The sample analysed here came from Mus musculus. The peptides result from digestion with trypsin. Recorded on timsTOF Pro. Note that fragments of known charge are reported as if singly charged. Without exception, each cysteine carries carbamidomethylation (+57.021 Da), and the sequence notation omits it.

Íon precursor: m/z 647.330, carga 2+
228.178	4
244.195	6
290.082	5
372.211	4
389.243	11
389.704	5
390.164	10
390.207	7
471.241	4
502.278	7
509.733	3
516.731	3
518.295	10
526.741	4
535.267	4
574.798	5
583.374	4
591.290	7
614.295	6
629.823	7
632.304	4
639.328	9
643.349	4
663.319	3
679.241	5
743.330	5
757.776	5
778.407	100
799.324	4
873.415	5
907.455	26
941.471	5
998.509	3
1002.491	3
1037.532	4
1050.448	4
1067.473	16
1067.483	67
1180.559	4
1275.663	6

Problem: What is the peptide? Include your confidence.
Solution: LLCEPYENKK (confidence 0.99)

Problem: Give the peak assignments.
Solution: y3 389.243, y4 518.295, y6 778.407, y6 2+ 389.704, y7 907.455, y8 1067.483, y9 1180.559, y8-NH3 1050.448, internal CE 290.082, internal EPY 390.164, internal PYENK 632.304

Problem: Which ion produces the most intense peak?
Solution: m/z 778.407 is labelled y6, which refers to the last 6 residues (PYENKK), charge 1+.

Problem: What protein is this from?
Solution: Prominin-1 (Prom1, O54990), residues 515 to 524.